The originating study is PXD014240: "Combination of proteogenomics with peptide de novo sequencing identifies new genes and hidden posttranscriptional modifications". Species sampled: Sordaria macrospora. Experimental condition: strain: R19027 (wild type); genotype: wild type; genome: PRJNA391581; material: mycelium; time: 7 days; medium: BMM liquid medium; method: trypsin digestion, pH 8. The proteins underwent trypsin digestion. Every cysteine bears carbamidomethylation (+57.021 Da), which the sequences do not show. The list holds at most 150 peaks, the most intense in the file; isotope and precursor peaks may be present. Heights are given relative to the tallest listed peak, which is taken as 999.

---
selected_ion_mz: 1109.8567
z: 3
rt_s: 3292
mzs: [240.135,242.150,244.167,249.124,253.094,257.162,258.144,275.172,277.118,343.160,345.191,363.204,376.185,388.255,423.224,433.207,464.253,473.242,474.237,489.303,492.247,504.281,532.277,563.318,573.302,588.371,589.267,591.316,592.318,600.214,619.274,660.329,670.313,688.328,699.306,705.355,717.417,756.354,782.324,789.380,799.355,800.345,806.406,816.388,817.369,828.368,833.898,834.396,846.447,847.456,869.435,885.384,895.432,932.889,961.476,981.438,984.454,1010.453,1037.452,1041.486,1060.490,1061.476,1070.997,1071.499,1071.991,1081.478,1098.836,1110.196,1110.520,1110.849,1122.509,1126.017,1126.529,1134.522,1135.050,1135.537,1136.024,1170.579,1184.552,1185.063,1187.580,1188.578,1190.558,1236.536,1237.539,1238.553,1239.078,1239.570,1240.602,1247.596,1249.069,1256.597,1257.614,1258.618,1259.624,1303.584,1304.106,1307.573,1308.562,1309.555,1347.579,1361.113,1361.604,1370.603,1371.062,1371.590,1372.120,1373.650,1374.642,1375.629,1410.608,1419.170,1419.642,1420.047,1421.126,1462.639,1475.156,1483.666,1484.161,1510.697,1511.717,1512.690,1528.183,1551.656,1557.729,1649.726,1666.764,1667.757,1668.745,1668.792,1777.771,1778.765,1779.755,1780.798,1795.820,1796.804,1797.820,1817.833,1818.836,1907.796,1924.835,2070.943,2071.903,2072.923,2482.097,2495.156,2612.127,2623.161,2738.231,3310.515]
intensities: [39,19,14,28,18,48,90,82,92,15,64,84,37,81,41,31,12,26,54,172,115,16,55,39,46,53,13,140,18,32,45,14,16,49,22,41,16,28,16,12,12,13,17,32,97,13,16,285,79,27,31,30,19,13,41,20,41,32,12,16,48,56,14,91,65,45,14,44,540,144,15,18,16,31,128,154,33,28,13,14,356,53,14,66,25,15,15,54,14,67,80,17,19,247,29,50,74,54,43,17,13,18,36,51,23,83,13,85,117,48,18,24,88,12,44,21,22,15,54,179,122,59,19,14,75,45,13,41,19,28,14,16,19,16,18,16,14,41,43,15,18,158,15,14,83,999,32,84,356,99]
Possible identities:
1) SKFEVNEPEPVFEEGVHDAPEDEEVTLQK (0.99)
Formula: C146H219N35O54
Monoisotopic mass: 3326.5467 Da
Bonds covered: 20 of 28
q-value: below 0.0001
Source protein: Hyaluronan/mRNA-binding protein domain-containing protein (SMACR_05573, A0A8S8ZAA4)
Residues: 90-118
Taxon: Sordaria macrospora
Neutral mass: 3326.548 Da
Peak annotations: LQ internal at 242.150 | FE-CO internal at 249.124 | HD internal at 253.094 | y2-H2O at 257.162 | y2-NH3 at 258.144 | y2 at 275.172 | FE internal at 277.118 | EVN internal at 343.160 | b3-H2O at 345.191 | b3 at 363.204 | FEV internal at 376.185 | y3 at 388.255 | PEPV internal at 423.224 | a4 at 464.253 | EPVF internal at 473.242 | b4-H2O at 474.237 | y4 at 489.303 | b4 at 492.247 | KFEV internal at 504.281 | a5 at 563.318 | b5-H2O at 573.302 | y5 at 588.371 | b5 at 591.316 | b5 isotope at 592.318 | PEDEE internal at 600.214 | b6-NH3 at 688.328 | b6 at 705.355 | y6 at 717.417 | a7 at 806.406 | b7-H2O at 816.388 | b7-NH3 at 817.369 | y15++ at 833.898 | b7 at 834.396 | y7 at 846.447 | y7 isotope at 847.456 | y8 at 961.476 | b9 at 1060.490 | b19++ at 1070.997 | y20-NH3++ at 1126.017 | y20-NH3++ isotope at 1126.529 | y20++ at 1134.522 | y10 at 1187.580 | y10 isotope at 1188.578 | y21-NH3++ at 1190.558 | y22-NH3++ at 1239.078 | b11-NH3 at 1239.570 | y11-H2O at 1240.602 | y22++ at 1247.596 | b11 at 1256.597 | y11 at 1258.618 | y11 isotope at 1259.624 | y23-NH3++ at 1303.584 | b24-H2O++ at 1361.604 | b24++ at 1370.603 | y12 at 1373.650 | y12 isotope at 1374.642 | y13 at 1510.697 | y15 at 1666.764 | y16 at 1795.820 | b16 at 1817.833 | b16 isotope at 1818.836 | y18 at 2071.903 | y18 isotope at 2072.923 | b22 at 2482.097 | y23 at 2623.161